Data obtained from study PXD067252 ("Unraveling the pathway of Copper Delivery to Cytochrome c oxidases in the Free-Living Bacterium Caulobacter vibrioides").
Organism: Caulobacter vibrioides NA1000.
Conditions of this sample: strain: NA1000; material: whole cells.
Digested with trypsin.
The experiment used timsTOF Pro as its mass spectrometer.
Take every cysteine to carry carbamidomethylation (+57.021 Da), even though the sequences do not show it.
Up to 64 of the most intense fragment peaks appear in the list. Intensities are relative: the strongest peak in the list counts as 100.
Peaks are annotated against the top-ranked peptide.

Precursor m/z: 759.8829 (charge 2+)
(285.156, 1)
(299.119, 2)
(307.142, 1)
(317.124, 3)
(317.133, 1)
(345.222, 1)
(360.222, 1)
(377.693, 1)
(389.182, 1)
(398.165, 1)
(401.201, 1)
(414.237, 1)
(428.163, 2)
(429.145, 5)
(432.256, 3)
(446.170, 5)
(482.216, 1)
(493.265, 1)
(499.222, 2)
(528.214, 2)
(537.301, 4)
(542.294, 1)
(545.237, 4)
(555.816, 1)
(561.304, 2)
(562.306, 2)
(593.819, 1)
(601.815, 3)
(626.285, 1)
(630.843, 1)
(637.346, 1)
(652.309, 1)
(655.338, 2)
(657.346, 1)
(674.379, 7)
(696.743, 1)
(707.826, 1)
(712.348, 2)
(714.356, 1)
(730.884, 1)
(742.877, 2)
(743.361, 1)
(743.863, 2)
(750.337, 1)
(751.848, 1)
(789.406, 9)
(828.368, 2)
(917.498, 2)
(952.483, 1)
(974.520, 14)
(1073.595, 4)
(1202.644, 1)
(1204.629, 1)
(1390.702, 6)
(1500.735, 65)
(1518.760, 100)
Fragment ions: 345.222 (y3 +LGR), 432.256 (y4 +S), 561.304 (y5 +E), 674.379 (y6 +I), 789.406 (y7 +D), 917.498 (y8 +K), 974.520 (y9 +G), 1073.595 (y10 +V), 537.301 (y10²⁺), 1202.644 (y11 +E), 601.815 (y11²⁺), 1390.702 (y13 +GM), 317.124 (b3 +QGM), 446.170 (b4 +E), 545.237 (b5 +V), 657.346 (y6-NH3), 299.119 (b3-H2O), 428.163 (b4-H2O), 429.145 (b4-NH3), 528.214 (b5-NH3), 712.348 (b7-H2O), 828.368 (b8-NH3), 1518.760 (p)
Possible identities:
  QGMEVGKDIESLGR [near certain]
Modified residues: none | Molecular formula: C62H107N19O23S | Precursor mass error: +0.3 ppm | Intensity explained: 63% | Bonds covered: 10 of 13 | Protein: ABC transporter permease protein (CCNA_02403, A0A0H3CC01)